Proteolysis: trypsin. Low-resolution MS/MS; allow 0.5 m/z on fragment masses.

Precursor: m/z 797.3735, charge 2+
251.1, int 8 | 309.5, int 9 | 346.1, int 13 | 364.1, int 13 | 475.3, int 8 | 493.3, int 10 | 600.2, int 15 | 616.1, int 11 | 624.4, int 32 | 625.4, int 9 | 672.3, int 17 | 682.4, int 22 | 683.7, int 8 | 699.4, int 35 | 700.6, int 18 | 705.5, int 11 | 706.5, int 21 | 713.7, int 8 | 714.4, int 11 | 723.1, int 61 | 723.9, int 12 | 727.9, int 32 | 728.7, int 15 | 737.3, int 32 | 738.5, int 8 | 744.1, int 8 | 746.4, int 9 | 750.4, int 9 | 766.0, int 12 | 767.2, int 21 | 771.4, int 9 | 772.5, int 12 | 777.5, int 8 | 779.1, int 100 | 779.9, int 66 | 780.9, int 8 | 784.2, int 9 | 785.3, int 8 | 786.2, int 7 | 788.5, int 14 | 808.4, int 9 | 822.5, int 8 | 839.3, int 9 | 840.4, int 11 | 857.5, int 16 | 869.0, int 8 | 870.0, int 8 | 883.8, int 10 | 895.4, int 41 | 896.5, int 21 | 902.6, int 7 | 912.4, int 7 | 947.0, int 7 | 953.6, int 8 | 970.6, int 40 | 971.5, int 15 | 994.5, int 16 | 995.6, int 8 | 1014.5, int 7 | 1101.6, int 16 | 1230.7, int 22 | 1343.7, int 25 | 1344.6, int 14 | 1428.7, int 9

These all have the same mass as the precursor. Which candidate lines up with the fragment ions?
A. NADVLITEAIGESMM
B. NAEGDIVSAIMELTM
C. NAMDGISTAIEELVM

Candidate B: NAEGDIVSAIMELTM.

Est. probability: 99%
Identified fragments: 251.1 y_2, 364.1 y_3, 493.3 y_4, 624.4 y_5, 737.3 y_6, 808.4 y_7, 895.4 y_8, 994.5 y_9, 600.2 b_6, 699.4 b_7, 857.5 b_9, 970.6 b_10, 1101.6 b_11, 1230.7 b_12, 1343.7 b_13, 346.1 y_3-H2O, 475.3 y_4-H2O, 682.4 b_7-NH3, 839.3 b_9-H2O, 840.4 b_9-NH3, 953.6 b_10-NH3, 788.5 precursor-H2O++, 625.4 y_5 isotope, 738.5 y_6 isotope, 896.5 y_8 isotope, 971.5 b_10 isotope, 995.6 y_9 isotope, 1344.6 b_13 isotope